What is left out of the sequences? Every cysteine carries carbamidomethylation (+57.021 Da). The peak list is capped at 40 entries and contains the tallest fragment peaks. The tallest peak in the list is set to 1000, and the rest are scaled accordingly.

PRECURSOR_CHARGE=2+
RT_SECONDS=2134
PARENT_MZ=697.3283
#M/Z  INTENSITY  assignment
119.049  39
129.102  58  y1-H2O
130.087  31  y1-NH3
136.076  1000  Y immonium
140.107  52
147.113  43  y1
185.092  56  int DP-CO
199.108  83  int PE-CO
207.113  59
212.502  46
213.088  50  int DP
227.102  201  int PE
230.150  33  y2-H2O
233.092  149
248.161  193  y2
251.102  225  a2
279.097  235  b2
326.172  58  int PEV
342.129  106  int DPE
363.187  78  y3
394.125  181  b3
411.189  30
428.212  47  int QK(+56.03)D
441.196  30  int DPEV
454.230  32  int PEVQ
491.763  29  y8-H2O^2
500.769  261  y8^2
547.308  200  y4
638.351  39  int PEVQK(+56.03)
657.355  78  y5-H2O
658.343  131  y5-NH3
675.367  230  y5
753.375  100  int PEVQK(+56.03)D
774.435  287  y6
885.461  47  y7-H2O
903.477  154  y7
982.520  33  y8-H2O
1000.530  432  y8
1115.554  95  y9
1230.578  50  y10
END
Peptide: YDDPEVQK(+56.03)DTK [very likely, 90%]
Mods: propionylation on K8; Calculated mass: 1392.6409 Da; Precursor error: +0.8 ppm; Matched intensity: 93%; Backbone bonds with an ion: 10 of 10; Protein: Stress-70 protein, mitochondrial (Hspa9, P38647); Taxon: Mus musculus

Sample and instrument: The sample was obtained from Mus musculus. Sample details: strain: 3T3-L1; material: differentiating adipocyte cells; extract: acetyl-lysine peptide immunoaffinity enrichment. The proteins were cleaved with trypsin. Measured on Q Exactive HF.